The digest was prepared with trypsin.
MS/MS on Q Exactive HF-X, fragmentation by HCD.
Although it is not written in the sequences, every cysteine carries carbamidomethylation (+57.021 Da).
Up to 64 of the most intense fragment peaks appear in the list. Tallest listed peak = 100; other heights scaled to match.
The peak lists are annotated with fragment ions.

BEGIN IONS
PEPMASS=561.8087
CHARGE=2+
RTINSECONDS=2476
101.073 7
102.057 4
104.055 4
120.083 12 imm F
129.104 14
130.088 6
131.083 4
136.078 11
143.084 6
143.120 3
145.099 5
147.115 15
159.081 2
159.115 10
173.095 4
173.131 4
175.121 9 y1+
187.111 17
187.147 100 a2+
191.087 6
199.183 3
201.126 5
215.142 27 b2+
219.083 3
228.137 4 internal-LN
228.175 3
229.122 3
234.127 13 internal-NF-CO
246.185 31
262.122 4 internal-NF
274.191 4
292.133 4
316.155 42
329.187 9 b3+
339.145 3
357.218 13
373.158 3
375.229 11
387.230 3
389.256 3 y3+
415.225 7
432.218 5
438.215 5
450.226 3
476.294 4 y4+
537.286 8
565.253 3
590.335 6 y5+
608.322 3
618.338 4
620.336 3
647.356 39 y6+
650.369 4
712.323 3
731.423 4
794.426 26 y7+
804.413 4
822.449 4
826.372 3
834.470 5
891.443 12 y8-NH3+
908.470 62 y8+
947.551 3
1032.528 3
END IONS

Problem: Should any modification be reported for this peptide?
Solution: Negative.

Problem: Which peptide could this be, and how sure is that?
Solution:
#1 TLNFGNSTIR: 0.99

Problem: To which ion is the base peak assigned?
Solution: At m/z 187.147: a2+, corresponding to the first 2 residues (TL), charge 1+, minus CO.

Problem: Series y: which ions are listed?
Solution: y1, y3, y4, y5, y6, y7 and y8.